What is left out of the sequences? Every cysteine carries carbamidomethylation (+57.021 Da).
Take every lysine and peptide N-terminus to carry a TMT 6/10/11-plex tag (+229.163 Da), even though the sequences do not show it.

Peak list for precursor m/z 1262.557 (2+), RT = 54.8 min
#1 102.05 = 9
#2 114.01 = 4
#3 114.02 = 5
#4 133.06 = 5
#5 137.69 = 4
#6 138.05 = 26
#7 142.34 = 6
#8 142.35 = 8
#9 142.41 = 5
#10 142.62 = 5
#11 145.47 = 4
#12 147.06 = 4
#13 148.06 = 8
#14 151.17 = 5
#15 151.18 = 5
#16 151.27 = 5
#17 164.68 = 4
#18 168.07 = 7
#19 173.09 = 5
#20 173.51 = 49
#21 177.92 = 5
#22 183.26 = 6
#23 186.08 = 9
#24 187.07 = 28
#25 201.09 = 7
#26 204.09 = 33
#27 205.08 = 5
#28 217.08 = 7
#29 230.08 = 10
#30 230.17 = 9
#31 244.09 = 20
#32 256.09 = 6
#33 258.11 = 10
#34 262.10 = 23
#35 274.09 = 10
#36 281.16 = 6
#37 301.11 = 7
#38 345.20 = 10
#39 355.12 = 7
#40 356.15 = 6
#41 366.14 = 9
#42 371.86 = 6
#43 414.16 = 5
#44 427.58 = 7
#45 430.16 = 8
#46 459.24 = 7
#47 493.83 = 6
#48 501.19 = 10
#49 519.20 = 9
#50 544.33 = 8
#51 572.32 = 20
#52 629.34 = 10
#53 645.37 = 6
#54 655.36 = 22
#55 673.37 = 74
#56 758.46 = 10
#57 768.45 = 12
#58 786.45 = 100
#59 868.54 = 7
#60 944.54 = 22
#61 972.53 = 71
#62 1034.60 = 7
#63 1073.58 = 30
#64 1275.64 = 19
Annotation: 148.06 = y1 +E, 205.08 = y2 +G, 262.10 = y3 +G, 519.20 = y6 +AGE, 345.20 = b1 +D, 459.24 = b2 +N, 572.32 = b3 +L, 673.37 = b4 +T, 786.45 = b5 +L, 972.53 = b6 +W, 1073.58 = b7 +T, 1275.64 = b9 +SD, 187.07 = y2-H2O, 244.09 = y3-H2O, 430.16 = y5-H2O, 501.19 = y6-H2O, 655.36 = b4-H2O, 768.45 = b5-H2O, 544.33 = a3, 645.37 = a4, 758.46 = a5, 944.54 = a6, 173.09 = EA-CO internal, 201.09 = EA internal, 217.08 = DT internal, 258.11 = EAG internal, 301.11 = QGD internal, 102.05 = Imm-E, 230.17 = tag ion
Peptide call: DNLTLWTSDTQGDEAEAGEGGE (confidence 99%)
Formula: C101[13C]4H159N26[15N]O45 | Protein match: 14-3-3 protein zeta/delta (YWHAZ, P63104) | Residues: 223-244 | Specificity: one end was not made by the enzyme

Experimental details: Source species: Homo sapiens. SDS lysis of frozen tumour tissue, pooling per subgroup, trypsin digestion, TMT 4-plex labelling, basic pH RP fractionation into 12 fractions, TiO2 phosphopeptide enrichment; nanoLC-MS/MS on Orbitrap Fusion/Velos, HCD, data-dependent. Conditions of this sample: material: pituitary tumour tissue; clinical group: non-functioning pituitary tumour; extract: TiO2 phosphopeptide enrichment; tmt channels: non-invasive/non-recurrent (126), invasive (127, 129), recurrent (130); fraction: bRPLC fraction 12. Digestion enzyme: trypsin. Ions fragmented via HCD.